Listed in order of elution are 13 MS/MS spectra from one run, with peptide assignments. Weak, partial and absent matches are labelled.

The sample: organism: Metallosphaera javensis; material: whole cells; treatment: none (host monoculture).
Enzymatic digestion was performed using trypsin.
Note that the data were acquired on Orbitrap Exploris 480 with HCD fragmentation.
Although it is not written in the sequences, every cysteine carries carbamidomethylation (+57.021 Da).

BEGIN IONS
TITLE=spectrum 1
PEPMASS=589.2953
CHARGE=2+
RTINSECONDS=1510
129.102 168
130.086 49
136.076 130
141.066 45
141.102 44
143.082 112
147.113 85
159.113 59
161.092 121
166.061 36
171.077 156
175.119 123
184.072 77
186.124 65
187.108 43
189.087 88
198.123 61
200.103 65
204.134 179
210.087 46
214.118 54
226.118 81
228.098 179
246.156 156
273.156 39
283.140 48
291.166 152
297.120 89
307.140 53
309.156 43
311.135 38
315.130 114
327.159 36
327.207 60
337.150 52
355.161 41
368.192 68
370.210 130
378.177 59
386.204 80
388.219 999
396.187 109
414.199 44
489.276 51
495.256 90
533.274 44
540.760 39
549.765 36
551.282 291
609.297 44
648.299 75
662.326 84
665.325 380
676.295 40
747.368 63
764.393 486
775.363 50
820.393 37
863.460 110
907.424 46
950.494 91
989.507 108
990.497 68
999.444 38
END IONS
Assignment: ST[Dehydrated]GSVVNYPSGK, probability 35%; else S[Dehydrated]TGSVVNYPSGK, probability 30%; else STGS[Dehydrated]VVNYPSGK, probability 5%; else something else, probability 30%
These differ only in where the modification sits.
Fragment annotation (top candidate): 129.102 = y1-H2O, 130.086 = y1-NH3, 136.076 = immonium Y, 141.066 = int. T[Dehydrated]G, 143.082 = a2, 147.113 = y1, 171.077 = b2, 186.124 = y2-H2O, 187.108 = y2-NH3, 200.103 = a3, 204.134 = y2, 210.087 = b3-H2O, 214.118 = int. VN, 228.098 = b3, 273.156 = y3-H2O, 291.166 = y3, 297.120 = b4-H2O, 315.130 = b4, 370.210 = y4-H2O, 386.204 = a5, 388.219 = y4, 396.187 = b5-H2O, 414.199 = b5, 495.256 = b6-H2O, 533.274 = y5-H2O, 551.282 = y5, 609.297 = b7-H2O, 648.299 = y6-NH3, 665.325 = y6, 747.368 = y7-NH3, 764.393 = y7, 863.460 = y8, 950.494 = y9, 989.507 = y10-H2O, 990.497 = y10-NH3

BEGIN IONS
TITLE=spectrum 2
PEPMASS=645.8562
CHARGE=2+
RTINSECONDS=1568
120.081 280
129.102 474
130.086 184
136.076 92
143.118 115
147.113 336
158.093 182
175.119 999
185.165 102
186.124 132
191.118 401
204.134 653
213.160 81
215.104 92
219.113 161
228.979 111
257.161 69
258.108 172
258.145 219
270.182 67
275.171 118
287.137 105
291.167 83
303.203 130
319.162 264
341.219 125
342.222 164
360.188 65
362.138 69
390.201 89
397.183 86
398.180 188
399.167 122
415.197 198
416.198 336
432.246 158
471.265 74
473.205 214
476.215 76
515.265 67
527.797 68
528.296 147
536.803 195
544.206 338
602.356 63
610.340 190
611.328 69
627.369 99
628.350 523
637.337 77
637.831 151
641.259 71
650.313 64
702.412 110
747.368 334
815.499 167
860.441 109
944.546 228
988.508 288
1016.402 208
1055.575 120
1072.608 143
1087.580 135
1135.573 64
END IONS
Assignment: AFQELK[Methyl]EQVGK, probability 65%; else AFQELKE[Methyl]QVGK, probability 20%
These differ only in where the modification sits.
Fragment annotation (top candidate): 120.081 = immonium F, 129.102 = y1-H2O, 130.086 = y1-NH3, 147.113 = y1, 186.124 = y2-H2O, 191.118 = a2, 204.134 = y2, 219.113 = b2, 303.203 = y3, 476.215 = b4, 527.797 = y9-H2O++, 528.296 = y9-NH3++, 536.803 = y9++, 610.340 = y10++, 637.337 = precursor-NH3++, 702.412 = y6, 815.499 = y7, 860.441 = b7, 944.546 = y8, 988.508 = b8, 1055.575 = y9-NH3, 1072.608 = y9, 1087.580 = b9

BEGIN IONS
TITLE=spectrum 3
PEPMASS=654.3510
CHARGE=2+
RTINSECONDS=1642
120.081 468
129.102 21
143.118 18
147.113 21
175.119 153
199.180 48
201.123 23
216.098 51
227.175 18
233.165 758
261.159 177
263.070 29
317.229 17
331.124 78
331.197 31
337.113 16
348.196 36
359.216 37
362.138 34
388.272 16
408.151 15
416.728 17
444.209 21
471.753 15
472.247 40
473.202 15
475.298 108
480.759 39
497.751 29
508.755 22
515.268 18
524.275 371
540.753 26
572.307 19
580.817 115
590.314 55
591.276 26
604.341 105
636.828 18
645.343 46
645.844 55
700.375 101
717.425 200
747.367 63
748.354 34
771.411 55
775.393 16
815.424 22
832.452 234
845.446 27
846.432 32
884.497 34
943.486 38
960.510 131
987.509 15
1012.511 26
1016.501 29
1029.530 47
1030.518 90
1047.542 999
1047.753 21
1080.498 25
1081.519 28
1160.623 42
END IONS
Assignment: FLSQDLESAK[Methyl]R, probability 90%
Fragment annotation: 120.081 = immonium F, 175.119 = y1, 201.123 = int. LS, 216.098 = int. SQ, 233.165 = a2, 261.159 = b2, 317.229 = y2, 331.124 = int. SQD, 359.216 = y6++, 416.728 = y7++, 444.209 = int. LSQD, 471.753 = y8-H2O++, 472.247 = y8-NH3++, 475.298 = y4, 480.759 = y8++, 515.268 = y9-H2O++, 524.275 = y9++, 572.307 = y10-NH3++, 580.817 = y10++, 591.276 = b5, 604.341 = y5, 645.343 = precursor-H2O++, 645.844 = precursor-NH3++, 717.425 = y6, 815.424 = y7-NH3, 832.452 = y7, 943.486 = y8-NH3, 960.510 = y8, 1029.530 = y9-H2O, 1030.518 = y9-NH3, 1047.542 = y9, 1160.623 = y10

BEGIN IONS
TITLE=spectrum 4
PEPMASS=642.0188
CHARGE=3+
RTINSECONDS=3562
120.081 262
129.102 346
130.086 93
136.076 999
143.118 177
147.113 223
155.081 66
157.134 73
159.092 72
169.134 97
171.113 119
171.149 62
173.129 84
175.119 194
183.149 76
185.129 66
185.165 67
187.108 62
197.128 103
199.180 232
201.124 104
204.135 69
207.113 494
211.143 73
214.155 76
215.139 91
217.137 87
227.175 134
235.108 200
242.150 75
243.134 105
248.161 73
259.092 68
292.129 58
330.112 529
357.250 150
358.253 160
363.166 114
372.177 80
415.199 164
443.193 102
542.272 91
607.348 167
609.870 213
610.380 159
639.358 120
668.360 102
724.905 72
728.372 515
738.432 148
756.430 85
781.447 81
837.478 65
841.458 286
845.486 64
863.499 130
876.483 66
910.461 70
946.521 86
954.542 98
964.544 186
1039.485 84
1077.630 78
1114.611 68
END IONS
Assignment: AYQLVEE[Methyl]LTGAKPVYTK, probability 40%; else AYQLVE[Methyl]ELTGAKPVYTK, probability 40%; else something else, probability 20%
These differ only in where the modification sits.
Fragment annotation (top candidate): 129.102 = y1-H2O, 130.086 = y1-NH3, 136.076 = immonium Y, 147.113 = y1, 207.113 = a2, 235.108 = b2, 248.161 = y2, 363.166 = b3, 372.177 = int. VEE[Methyl], 607.348 = y5, 724.905 = y13++, 781.447 = y14++, 863.499 = y8, 964.544 = y9, 1077.630 = y10

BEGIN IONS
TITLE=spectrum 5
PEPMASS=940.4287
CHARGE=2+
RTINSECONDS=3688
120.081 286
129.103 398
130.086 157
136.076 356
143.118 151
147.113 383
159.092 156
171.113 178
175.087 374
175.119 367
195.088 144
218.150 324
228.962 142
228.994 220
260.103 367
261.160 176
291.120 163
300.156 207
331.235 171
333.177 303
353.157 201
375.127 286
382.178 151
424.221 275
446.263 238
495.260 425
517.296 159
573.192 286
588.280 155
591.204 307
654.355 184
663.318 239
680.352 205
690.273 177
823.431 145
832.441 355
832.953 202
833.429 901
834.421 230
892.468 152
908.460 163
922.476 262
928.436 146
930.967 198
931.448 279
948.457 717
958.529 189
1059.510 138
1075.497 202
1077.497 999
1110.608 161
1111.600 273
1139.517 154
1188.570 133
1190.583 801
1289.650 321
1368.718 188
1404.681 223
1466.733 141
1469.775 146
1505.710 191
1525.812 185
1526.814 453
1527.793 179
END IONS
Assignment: W[Oxidation]GDTDVIEDGIGTWGSR, probability 75%; else something else, probability 25%
Fragment annotation: 143.118 = int. GI-CO, 159.092 = immonium W, 171.113 = int. GI, 175.087 = a1, 175.119 = y1, 260.103 = b2, 375.127 = b3, 573.192 = b5-H2O, 591.204 = b5, 663.318 = y6, 690.273 = b6, 833.429 = y8, 948.457 = y9, 1077.497 = y10, 1190.583 = y11, 1289.650 = y12, 1404.681 = y13, 1505.710 = y14

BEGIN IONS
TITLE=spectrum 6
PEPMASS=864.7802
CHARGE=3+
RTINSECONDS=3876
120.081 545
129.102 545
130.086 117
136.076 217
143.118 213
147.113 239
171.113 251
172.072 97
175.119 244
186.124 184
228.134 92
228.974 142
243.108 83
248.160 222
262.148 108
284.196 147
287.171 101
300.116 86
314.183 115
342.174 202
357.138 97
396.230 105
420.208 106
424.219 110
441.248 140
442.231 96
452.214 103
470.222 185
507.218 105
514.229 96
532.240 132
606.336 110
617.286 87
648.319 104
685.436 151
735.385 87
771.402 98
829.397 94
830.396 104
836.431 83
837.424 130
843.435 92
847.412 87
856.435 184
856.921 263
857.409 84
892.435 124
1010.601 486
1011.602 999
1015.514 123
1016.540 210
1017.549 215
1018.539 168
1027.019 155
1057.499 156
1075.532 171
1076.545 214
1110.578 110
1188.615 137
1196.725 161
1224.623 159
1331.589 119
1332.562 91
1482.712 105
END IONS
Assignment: VAGNVVGIVANN[Deamidated]SAHLGAAIDIDASDK, probability 45%; else VAGNVVGIVAN[Deamidated]NSAHLGAAIDIDASDK, probability 45%; else something else, probability 10%
These differ only in where the modification sits.
Fragment annotation (top candidate): 129.102 = y1-H2O, 130.086 = y1-NH3, 143.118 = a2, 147.113 = y1, 171.113 = b2, 228.134 = b3, 243.108 = int. AGN, 284.196 = int. IVA, 314.183 = a4, 342.174 = b4, 420.208 = y4, 424.219 = b5-NH3, 441.248 = b5, 648.319 = y6, 856.921 = y17++, 892.435 = y18++, 1027.019 = y21++, 1057.499 = y11-H2O, 1075.532 = y11, 1076.545 = y22++, 1188.615 = y12

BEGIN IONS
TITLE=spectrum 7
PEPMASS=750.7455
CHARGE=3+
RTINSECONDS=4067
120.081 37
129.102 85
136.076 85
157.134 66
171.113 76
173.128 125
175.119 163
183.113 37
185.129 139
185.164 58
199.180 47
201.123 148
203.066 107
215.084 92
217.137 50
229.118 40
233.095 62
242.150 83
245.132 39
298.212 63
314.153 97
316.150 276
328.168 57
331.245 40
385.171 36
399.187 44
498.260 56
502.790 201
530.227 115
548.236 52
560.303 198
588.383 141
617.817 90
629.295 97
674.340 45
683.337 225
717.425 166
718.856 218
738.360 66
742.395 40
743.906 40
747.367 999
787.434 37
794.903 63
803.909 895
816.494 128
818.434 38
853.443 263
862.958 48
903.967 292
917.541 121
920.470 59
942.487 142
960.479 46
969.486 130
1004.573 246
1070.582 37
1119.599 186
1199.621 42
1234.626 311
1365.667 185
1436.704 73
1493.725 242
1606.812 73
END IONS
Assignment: IALIDAP[Oxidation]LEVEKPELDAEIR, probability 35%; else something else, probability 65%
Fragment annotation: 157.134 = a2, 175.119 = y1, 185.129 = b2, 298.212 = b3, 818.434 = y14-H2O++, 862.958 = y15++, 920.470 = y16++, 942.487 = y8, 1070.582 = y9, 1199.621 = y10

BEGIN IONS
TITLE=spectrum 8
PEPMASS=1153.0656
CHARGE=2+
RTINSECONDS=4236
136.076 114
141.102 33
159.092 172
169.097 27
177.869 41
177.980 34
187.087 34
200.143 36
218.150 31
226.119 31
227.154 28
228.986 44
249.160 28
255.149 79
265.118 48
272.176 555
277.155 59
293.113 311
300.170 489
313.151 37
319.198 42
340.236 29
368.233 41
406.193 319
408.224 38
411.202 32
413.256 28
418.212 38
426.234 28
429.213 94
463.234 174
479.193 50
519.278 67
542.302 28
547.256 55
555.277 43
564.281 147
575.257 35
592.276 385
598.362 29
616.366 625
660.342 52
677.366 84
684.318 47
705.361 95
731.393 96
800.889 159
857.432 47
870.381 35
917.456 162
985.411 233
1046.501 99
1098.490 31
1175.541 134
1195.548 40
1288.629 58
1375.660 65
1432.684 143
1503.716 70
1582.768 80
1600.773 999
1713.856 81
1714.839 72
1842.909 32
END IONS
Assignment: WIYELPAGSVE[Methyl]EGEDPLSTAK, probability 25%; else something else, probability 75%
Fragment annotation: 136.076 = immonium Y, 141.102 = int. PA-CO, 159.092 = immonium W, 169.097 = int. PA, 218.150 = y2, 226.119 = int. PAG, 249.160 = int. IY-CO, 265.118 = int. YE-CO, 272.176 = a2, 277.155 = int. IY, 293.113 = int. YE, 300.170 = b2, 313.151 = int. PAGS, 319.198 = y3, 463.234 = b3, 519.278 = int. IYEL, 555.277 = int. PAGSVE[Methyl], 564.281 = a4, 592.276 = b4, 598.362 = y6-H2O, 616.366 = y6, 677.366 = a5, 705.361 = b5, 731.393 = y7, 800.889 = y16++, 857.432 = y17++, 917.456 = y9, 1046.501 = y10, 1288.629 = y12, 1375.660 = y13, 1432.684 = y14, 1503.716 = y15, 1582.768 = y16-H2O, 1600.773 = y16, 1713.856 = y17, 1842.909 = y18

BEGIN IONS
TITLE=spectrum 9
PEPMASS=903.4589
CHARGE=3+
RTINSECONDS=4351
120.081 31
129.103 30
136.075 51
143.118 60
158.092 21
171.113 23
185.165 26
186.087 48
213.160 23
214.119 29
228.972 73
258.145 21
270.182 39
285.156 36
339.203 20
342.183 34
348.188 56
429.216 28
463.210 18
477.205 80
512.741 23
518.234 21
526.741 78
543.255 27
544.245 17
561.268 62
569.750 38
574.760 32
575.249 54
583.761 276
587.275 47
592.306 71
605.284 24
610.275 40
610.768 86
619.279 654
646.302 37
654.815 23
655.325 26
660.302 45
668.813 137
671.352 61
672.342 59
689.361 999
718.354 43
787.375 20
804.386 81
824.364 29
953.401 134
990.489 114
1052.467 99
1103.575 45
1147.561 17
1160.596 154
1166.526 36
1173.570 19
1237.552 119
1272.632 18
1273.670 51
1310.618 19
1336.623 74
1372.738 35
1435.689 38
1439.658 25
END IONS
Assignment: DSM[Oxidation]AK[Methyl]FNEVNAVVLGISVDPPFSNK, probability 40%; else D[Methyl]SM[Oxidation]AKFNEVNAVVLGISVDPPFSNK, probability 25%; else DSM[Oxidation]AK[Methyl]FNEVNAVVIGISVDPPFSNK, probability 15%; else something else, probability 20%
Fragment annotation (top candidate): 120.081 = immonium F, 129.103 = y1-H2O, 143.118 = int. AV-CO, 158.092 = int. NA-CO, 171.113 = int. AV, 185.165 = int. VL-CO, 186.087 = int. NA, 213.160 = int. VL, 214.119 = int. VN, 258.145 = int. GIS, 270.182 = int. AVV, 285.156 = int. VNA, 342.183 = int. PPF, 348.188 = y3, 429.216 = int. PPFS, 477.205 = b8++, 526.741 = b9++, 543.255 = int. PPFSN, 574.760 = b10-H2O++, 575.249 = b10-NH3++, 583.761 = b10++, 592.306 = y5, 610.275 = b11-H2O++, 610.768 = b11-NH3++, 619.279 = b11++, 660.302 = b12-NH3++, 668.813 = b12++, 671.352 = y6-H2O, 672.342 = y6-NH3, 689.361 = y6, 718.354 = b13++, 804.386 = y7, 824.364 = b7, 953.401 = b8, 990.489 = y9, 1052.467 = b9, 1103.575 = y10, 1160.596 = y11, 1166.526 = b10, 1237.552 = b11, 1272.632 = b24-H2O++, 1273.670 = y12, 1336.623 = b12, 1372.738 = y13, 1435.689 = b13

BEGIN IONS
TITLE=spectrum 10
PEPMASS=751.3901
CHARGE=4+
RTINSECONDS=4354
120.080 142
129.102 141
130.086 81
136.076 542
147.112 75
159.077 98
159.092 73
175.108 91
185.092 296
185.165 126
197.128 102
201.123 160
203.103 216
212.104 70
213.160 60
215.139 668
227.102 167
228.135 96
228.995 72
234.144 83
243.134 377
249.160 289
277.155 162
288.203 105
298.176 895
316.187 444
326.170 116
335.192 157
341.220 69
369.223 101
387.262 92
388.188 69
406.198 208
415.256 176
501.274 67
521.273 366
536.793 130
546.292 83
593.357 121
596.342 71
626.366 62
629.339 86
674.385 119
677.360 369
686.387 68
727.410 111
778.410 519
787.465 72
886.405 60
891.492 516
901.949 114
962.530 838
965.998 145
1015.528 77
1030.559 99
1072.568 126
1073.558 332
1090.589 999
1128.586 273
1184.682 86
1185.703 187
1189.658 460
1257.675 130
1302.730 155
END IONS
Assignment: EIYIEVPEVKW[Oxidation]DDIGGLNEIKEELR, probability 70%; else something else, probability 30%
Fragment annotation: 136.076 = immonium Y, 159.092 = immonium W, 215.139 = a2, 228.135 = int. IGG, 243.134 = b2, 288.203 = y2, 326.170 = int. EVP, 341.220 = int. IGGL, 388.188 = b3-H2O, 406.198 = b3, 501.274 = b4-H2O, 546.292 = y4, 629.339 = y11++, 674.385 = y5, 677.360 = y17+++, 787.465 = y6, 901.949 = b15++, 965.998 = y16++, 1015.528 = y17++, 1030.559 = y8, 1072.568 = b9, 1128.586 = y19++, 1257.675 = y11

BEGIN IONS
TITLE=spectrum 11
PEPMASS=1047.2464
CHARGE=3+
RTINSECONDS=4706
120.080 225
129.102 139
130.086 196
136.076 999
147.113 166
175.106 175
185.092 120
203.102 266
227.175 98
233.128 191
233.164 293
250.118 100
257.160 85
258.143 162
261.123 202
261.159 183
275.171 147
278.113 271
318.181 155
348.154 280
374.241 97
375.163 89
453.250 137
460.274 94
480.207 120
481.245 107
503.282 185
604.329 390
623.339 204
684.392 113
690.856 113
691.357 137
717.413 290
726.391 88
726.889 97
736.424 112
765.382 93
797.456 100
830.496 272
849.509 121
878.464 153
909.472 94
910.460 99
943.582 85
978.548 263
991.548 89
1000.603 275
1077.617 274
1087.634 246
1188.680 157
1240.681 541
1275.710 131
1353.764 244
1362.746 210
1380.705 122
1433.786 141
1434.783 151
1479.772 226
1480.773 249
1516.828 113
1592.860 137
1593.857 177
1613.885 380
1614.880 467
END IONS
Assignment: IFGYLDSVLDKEVILASSTSGLLITEVQK with an M+1 precursor, probability 98%
Fragment annotation: 120.080 = immonium F, 129.102 = y1-H2O, 130.086 = y1-NH3, 136.076 = immonium Y, 147.113 = y1, 227.175 = int. IL, 233.164 = a2, 257.160 = y2-H2O, 258.143 = y2-NH3, 261.159 = b2, 275.171 = y2, 318.181 = b3, 374.241 = y3, 453.250 = a4, 481.245 = b4, 503.282 = y4, 604.329 = y5, 690.856 = b12++, 691.357 = b12++ M+1, 717.413 = y6, 830.496 = y7, 943.582 = y8, 1000.603 = y9, 1087.634 = y10, 1188.680 = y11, 1275.710 = y12, 1362.746 = y13, 1380.705 = b12, 1433.786 = y14, 1434.783 = y14 M+1, 1479.772 = b13, 1480.773 = b13 M+1, 1592.860 = b14, 1593.857 = b14 M+1

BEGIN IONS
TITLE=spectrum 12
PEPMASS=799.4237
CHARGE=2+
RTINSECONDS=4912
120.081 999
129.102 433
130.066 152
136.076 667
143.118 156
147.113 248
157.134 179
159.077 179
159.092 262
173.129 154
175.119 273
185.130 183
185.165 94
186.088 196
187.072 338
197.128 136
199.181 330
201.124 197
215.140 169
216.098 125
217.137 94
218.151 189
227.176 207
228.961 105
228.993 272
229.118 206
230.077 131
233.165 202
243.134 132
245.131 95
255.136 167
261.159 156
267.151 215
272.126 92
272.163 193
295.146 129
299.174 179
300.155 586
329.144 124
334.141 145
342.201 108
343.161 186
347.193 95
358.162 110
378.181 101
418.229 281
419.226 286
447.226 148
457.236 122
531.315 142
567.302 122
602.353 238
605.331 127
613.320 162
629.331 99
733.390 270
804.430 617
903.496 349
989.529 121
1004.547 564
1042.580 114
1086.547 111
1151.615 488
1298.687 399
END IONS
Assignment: N[Deamidated]AIFFTVAMAIAEAK, probability 85%; else something else, probability 15%
Fragment annotation: 120.081 = immonium F, 129.102 = y1-H2O, 147.113 = y1, 157.134 = int. AI-CO, 159.077 = a2, 185.130 = int. AI, 187.072 = b2, 201.124 = y2-NH3, 218.151 = y2, 233.165 = int. IF-CO, 261.159 = int. IF, 267.151 = int. FF-CO, 272.126 = int. AEA, 272.163 = a3, 295.146 = int. FF, 300.155 = b3, 347.193 = y3, 418.229 = y4, 419.226 = a4, 447.226 = b4, 531.315 = y5, 567.302 = y11-H2O++, 602.353 = y6, 733.390 = y7, 804.430 = y8, 903.496 = y9, 1004.547 = y10, 1151.615 = y11, 1298.687 = y12

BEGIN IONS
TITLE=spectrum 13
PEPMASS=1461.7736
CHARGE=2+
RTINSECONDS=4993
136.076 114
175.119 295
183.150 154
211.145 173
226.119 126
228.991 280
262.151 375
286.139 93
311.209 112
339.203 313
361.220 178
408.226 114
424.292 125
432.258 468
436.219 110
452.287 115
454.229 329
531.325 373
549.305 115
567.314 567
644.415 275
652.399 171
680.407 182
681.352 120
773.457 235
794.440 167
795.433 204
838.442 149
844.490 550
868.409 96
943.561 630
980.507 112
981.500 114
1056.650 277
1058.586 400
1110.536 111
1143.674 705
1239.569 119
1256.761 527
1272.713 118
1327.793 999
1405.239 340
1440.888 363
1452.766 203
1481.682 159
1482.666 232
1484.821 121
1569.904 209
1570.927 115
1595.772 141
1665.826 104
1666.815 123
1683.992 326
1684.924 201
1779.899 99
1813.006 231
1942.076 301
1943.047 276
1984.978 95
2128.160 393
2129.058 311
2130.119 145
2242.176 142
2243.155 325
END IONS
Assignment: unassigned